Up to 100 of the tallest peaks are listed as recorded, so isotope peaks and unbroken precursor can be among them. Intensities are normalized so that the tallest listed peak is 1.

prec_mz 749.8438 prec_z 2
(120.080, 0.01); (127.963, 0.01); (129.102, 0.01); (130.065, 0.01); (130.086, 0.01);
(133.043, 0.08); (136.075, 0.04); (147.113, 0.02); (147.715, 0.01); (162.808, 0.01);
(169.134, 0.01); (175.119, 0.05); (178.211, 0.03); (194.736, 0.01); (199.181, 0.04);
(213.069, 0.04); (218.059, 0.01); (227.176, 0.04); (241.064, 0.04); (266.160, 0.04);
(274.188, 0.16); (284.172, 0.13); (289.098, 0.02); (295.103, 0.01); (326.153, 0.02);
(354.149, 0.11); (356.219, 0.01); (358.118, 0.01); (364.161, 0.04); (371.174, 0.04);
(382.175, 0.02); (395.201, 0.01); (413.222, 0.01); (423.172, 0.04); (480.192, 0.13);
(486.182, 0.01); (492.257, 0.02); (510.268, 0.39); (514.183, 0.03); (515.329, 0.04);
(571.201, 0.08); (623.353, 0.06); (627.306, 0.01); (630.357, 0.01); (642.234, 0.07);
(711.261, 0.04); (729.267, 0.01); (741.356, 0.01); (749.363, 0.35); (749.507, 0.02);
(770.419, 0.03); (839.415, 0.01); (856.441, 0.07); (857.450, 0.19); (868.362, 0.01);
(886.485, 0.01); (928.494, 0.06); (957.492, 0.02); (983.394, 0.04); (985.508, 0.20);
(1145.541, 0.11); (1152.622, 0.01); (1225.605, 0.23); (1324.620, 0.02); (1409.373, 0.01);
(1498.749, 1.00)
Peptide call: C[+39.9949]PLC[+57.0215]GASFLPEHK - leaning, 75%; alternatively other - doubtful, 25%
Neutral mass: 1497.673 Da
Assigned peaks: {"147.113": "y1", "284.172": "y2", "510.268": "y4", "623.353": "y5", "770.419": "y6", "857.450": "y7", "928.494": "y8", "985.508": "y9", "1145.541": "y10", "241.064": "b2", "354.149": "b3", "514.183": "b4", "571.201": "b5", "642.234": "b6", "729.267": "b7", "129.102": "y1-H2O", "130.086": "y1-NH3", "266.160": "y2-H2O", "395.201": "y3-H2O", "492.257": "y4-H2O", "711.261": "b7-H2O", "213.069": "a2", "326.153": "a3", "486.182": "a4", "218.059": "int. C[+57.0215]G", "289.098": "int. C[+57.0215]GA", "364.161": "int. PEH", "371.174": "int. PLC[+57.0215]", "120.080": "Imm-F", "133.043": "Imm-C(cam)"}

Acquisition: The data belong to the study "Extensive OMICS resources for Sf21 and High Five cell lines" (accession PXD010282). Species in the dataset: Spodoptera frugiperda and Trichoplusia ni. Conditions of this sample: strain: High Five; material: cells; extract: tryptic peptides, high pH reversed-phase prefractionated; method: MaxQuant Andromeda peak list, HCD FTMS. Proteins were subjected to digestion with trypsin. Note that fragments of known charge are reported as if singly charged.